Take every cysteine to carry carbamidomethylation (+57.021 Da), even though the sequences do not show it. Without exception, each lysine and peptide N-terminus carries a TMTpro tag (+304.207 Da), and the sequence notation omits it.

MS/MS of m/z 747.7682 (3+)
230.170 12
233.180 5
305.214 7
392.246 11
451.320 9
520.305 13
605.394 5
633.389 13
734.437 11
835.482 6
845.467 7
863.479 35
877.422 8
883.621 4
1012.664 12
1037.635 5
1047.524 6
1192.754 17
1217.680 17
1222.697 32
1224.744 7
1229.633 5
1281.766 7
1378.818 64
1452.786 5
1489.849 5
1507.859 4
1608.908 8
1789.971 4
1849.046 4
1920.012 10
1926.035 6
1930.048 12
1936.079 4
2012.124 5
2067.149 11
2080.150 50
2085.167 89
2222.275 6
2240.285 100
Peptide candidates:
- SQITEPGPDEKK (0.99)
Elemental formula: C80[13C]21H168N18[15N]6O31
Monoisotopic mass: 2240.2834 Da
Bond coverage: 10 of 11
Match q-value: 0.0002
Protein: Protein IMPACT (Impact, Q5GFD9)
Organism: Rattus norvegicus
Observed mass: 2240.283 Da
Residues the ladder does not order: P8-D9
Interpreted peaks:
230.170 12 n/a
233.180 5 n/a
305.214 7 whole tag
392.246 11 b1
451.320 9 y1
520.305 13 b2
605.394 5 a3
633.389 13 b3
734.437 11 b4
835.482 6 a5
845.467 7 b5-H2O
863.479 35 b5
877.422 8 n/a
883.621 4 y2
1012.664 12 y3
1037.635 5 n/a
1047.524 6 n/a
1192.754 17 n/a
1217.680 17 n/a
1222.697 32 n/a
1224.744 7 y5
1229.633 5 b9
1281.766 7 y6
1378.818 64 y7
1452.786 5 n/a
1489.849 5 y8-H2O
1507.859 4 y8
1608.908 8 y9
1789.971 4 n/a
1849.046 4 n/a
1920.012 10 n/a
1926.035 6 n/a
1930.048 12 n/a
1936.079 4 n/a
2012.124 5 n/a
2067.149 11 n/a
2080.150 50 n/a
2085.167 89 n/a
2222.275 6 n/a
2240.285 100 n/a

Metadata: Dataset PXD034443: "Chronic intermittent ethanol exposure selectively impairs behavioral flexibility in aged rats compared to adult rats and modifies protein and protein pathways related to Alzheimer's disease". Sample source (organism): Rattus norvegicus. Sample conditions: material: hippocampus; time: young adult (8 weeks old at start); tmt mix: ethanol gavage and water gavage rats; fraction: 23. Cleavage enzyme: trypsin. What were the spectra measured on? Q Exactive HF.